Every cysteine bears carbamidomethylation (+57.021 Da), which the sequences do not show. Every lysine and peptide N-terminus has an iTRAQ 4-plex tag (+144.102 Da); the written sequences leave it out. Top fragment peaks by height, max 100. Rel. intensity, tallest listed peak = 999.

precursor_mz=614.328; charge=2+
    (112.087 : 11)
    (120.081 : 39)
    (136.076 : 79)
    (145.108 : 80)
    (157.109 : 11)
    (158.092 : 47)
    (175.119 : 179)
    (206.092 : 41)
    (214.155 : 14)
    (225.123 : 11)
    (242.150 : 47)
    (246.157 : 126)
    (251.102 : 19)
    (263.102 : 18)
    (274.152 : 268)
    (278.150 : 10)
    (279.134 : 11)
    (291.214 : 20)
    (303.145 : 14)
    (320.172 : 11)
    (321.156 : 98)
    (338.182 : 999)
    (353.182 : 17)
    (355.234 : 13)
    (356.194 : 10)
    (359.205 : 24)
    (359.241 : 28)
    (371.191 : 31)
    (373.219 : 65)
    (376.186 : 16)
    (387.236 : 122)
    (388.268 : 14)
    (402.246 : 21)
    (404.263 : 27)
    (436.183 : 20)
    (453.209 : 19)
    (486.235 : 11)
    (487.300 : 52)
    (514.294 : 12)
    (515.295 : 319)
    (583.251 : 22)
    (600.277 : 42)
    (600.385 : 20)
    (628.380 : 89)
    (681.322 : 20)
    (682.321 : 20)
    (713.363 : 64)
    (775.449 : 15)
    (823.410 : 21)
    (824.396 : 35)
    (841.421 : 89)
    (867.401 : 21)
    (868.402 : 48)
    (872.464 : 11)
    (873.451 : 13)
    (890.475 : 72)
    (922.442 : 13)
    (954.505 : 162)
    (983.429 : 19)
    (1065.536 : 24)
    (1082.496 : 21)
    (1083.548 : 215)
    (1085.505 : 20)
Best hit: EIQIFDYR [99%]
Modified residues: only the fixed ones
Calculated monoisotopic mass: 1226.6417 Da
Intensity explained: 81%
Bonds covered: 7 of 7
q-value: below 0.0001
Interpreted peaks:
y2 338.182
b3 515.295
b1 274.152
y1 175.119
y7 954.505
a1 246.157
b2 387.236
y2-NH3 321.156
b4 628.380
y6 841.421
intact tag 145.108
immonium Y 136.076
b6 890.475
y5 713.363
a3 487.300
internal IQ 242.150
y1-NH3 158.092
y4 600.277
immonium F 120.081
y6-NH3 824.396
a2 359.241
y4-NH3 583.251
y6-H2O 823.410
a4 600.385
y3-NH3 436.183
y3 453.209
internal FD 263.102
internal IFD 376.186
b5 775.449
internal IQ-CO 214.155
b6-NH3 873.451
internal IQI 355.234
b6-H2O 872.464
immonium R-NH3 112.087
y2-H2O 320.172
y1-H2O 157.109

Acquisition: Origin (species): Mus musculus. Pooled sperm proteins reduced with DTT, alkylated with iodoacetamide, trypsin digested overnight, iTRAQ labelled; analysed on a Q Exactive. Peptides were produced with trypsin as the protease. Measurements were performed with Q Exactive as the instrument.